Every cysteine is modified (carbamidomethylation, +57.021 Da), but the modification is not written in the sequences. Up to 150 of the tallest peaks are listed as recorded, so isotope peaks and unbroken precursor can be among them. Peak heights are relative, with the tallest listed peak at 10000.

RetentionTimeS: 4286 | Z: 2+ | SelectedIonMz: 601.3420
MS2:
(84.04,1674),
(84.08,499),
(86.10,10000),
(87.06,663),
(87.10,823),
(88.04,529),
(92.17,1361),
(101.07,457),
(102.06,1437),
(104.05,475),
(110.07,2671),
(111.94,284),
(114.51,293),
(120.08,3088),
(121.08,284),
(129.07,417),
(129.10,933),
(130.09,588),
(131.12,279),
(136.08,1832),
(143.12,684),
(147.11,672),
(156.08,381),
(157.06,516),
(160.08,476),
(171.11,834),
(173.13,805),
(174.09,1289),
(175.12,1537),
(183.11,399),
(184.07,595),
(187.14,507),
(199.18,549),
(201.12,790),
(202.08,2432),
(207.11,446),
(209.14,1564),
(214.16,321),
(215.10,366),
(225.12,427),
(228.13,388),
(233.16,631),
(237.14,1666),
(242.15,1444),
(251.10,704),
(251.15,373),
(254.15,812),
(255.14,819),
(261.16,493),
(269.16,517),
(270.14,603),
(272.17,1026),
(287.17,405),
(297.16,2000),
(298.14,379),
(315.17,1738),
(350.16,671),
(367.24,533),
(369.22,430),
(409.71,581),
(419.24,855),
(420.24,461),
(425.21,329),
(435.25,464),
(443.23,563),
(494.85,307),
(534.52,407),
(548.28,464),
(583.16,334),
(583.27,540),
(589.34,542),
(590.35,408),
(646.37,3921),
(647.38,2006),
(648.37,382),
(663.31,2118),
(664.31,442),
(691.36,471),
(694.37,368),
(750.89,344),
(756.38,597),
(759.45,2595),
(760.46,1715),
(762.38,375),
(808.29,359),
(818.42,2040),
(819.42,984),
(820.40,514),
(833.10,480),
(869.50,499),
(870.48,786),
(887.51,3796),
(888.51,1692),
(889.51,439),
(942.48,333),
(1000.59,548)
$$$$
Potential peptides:
  NSIQIGGLFPR [99%]
Modified residues: none
Formula: C54H88N16O15
Theoretical neutral mass: 1200.6615 Da
Cleavage: one end was not made by the enzyme
Fragment matches:
86.10: immonium L/I
646.37: y6+
887.51: y8+
120.08: immonium F
759.45: y7+
202.08: b2+
647.38: y6+ 13C
297.16: b3-H2O+
315.17: b3+
760.46: y7+ 13C
888.51: y8+ 13C
84.04: immonium Q-NH3
175.12: y1+
242.15: internal IQ
174.09: a2+
419.24: y3+
171.11: internal IG
87.10: immonium L/I 13C
255.14: y2-NH3+
173.13: internal SI-CO
201.12: internal SI
870.48: y8-NH3+
143.12: internal IG-CO
87.06: a1+
233.16: internal LF-CO
184.07: b2-H2O+
443.23: b4+
1000.59: y9+
589.34: y5+
261.16: internal LF
420.24: y3+ 13C
101.07: immonium Q
889.51: y8+ 13C2
590.35: y5+ 13C
287.17: a3+
183.11: internal SI-H2O
228.13: internal IGG
298.14: b3-NH3+
425.21: b4-H2O+
214.16: internal IQ-CO
121.08: immonium F 13C

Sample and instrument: The sample is from Mus musculus. The sample: material: brain tryptic digest; dose: 100 ng peptide injected. Digested with trypsin. Precursors were fragmented using HCD; instrument: Q Exactive.